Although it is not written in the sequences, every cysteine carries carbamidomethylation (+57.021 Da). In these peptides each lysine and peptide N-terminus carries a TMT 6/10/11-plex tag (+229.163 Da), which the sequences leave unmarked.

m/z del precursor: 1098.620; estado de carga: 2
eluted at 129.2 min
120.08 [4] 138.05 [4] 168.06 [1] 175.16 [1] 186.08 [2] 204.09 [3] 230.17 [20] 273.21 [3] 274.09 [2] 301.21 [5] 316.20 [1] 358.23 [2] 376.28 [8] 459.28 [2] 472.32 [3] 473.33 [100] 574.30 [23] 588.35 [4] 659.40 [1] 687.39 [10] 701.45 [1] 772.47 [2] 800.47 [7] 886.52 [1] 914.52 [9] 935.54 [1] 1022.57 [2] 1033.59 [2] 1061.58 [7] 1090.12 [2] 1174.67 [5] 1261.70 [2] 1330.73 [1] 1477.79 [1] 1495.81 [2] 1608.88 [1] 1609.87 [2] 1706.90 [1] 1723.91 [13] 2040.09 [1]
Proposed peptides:
  AGTDLLNFLSSFIDPK - 99%
Chemical formula: C96[13C]8H164N20[15N]2O29
Theoretical neutral mass: 2195.2244 Da
Share of listed intensity explained: 92%
Bond coverage: 14 of 15
Protein: Apolipoprotein A-II (APOA2, P81644)
Protein's organism: Bos taurus
Peaks accounted for:
m/z 473.33: y2
m/z 574.30: b4
m/z 230.17: tag ion
m/z 1723.91: b14
m/z 687.39: b5
m/z 914.52: b7
m/z 376.28: y1
m/z 800.47: b6
m/z 1061.58: b8
m/z 301.21: b1
m/z 1174.67: b9
m/z 588.35: y3
m/z 120.08: immonium F
m/z 273.21: a1
m/z 1022.57: y7
m/z 1033.59: a8
m/z 358.23: b2
m/z 1261.70: b10
m/z 459.28: b3
m/z 772.47: a6
m/z 1495.81: b12
m/z 1609.87: b13 isotope
m/z 659.40: a5
m/z 1330.73: b11-H2O
m/z 701.45: y4
m/z 1477.79: b12-H2O
m/z 935.54: y6
m/z 886.52: a7
m/z 1608.88: b13
m/z 1706.90: b14-NH3

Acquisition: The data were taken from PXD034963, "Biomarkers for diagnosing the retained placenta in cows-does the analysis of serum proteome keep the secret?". Sample: Bos taurus. Conditions of this sample: material: serum; time: 12-24 h after calving; mixed groups: retained placenta and physiologic puerperium samples plus pooled internal standard. The protease used was trypsin. For these measurements the instrument was Q Exactive.